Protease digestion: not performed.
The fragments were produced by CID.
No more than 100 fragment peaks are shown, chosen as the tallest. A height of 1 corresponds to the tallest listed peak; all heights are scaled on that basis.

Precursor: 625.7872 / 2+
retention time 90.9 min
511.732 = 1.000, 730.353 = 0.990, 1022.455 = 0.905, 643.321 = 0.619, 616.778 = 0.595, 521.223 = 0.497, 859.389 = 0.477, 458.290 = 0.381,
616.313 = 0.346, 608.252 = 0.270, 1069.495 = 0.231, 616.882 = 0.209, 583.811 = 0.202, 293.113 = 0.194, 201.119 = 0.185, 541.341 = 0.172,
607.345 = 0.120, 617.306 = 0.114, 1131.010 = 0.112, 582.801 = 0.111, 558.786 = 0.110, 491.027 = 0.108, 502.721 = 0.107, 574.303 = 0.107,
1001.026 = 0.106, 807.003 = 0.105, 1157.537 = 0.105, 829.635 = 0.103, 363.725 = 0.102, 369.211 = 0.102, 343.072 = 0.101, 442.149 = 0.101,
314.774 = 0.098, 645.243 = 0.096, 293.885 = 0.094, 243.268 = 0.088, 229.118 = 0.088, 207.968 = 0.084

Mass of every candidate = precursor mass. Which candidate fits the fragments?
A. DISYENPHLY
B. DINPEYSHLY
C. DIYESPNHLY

Option: C; peptide: DIYESPNHLY. Totals of matched b and y ions: 6 for A, 4 for B and 9 for C.

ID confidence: secure, 99%
Peak assignments:
- b2, 229.12
- internal YE, 293.11
- y8-18^2, 502.72
- y8^2, 511.73
- b4, 521.22
- b5, 608.25
- precursor-18^2, 616.78
- y5, 643.32
- y6, 730.35
- y7, 859.39
- y8, 1022.46
- b9, 1069.50